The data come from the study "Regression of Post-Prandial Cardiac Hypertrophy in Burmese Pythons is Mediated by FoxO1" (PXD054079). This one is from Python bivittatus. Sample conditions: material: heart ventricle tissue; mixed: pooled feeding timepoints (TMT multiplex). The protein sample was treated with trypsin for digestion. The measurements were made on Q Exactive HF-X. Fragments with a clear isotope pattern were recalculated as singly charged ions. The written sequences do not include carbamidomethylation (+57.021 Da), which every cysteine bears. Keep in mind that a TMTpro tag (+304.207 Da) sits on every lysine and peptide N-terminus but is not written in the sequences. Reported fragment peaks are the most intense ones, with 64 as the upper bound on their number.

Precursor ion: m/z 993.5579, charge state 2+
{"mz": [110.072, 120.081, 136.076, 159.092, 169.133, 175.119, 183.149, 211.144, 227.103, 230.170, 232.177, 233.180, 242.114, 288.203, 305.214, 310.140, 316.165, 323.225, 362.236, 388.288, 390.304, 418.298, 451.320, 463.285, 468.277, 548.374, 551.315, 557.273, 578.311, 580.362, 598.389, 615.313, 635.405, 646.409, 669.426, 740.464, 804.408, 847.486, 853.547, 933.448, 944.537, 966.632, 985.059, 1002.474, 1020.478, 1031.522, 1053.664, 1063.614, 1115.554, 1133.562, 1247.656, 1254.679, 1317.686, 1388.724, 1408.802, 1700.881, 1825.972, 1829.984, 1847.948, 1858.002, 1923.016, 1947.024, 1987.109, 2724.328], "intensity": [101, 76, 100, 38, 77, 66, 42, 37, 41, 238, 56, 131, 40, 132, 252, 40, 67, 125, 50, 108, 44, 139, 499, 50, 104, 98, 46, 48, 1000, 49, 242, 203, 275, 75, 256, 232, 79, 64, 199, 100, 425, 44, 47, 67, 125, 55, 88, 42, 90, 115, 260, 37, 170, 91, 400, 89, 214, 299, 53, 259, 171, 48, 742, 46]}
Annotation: [(120.081, "immonium F"), (227.103, "int. PE"), (305.214, "whole tag"), (362.236, "b1"), (451.320, "y1"), (463.285, "b2"), (578.311, "b3"), (598.389, "y2"), (669.426, "y3"), (740.464, "y4"), (804.408, "b5"), (853.547, "y5"), (933.448, "b6"), (966.632, "y6"), (1002.474, "b7-H2O"), (1020.478, "b7"), (1053.664, "y7"), (1115.554, "b8-H2O"), (1133.562, "b8"), (1317.686, "b10"), (1388.724, "b11"), (1408.802, "y10")]
Top hit: GTDPEESILAAFK
Assignment confidence: 99%
Mods: only the fixed ones
Theoretical neutral mass: 1985.0967 Da
Error: +2.3 ppm
Explained intensity: 44%
Bond coverage: 11 of 12
Observed mass: 1985.101 Da
Peptide ends: one end was not made by the enzyme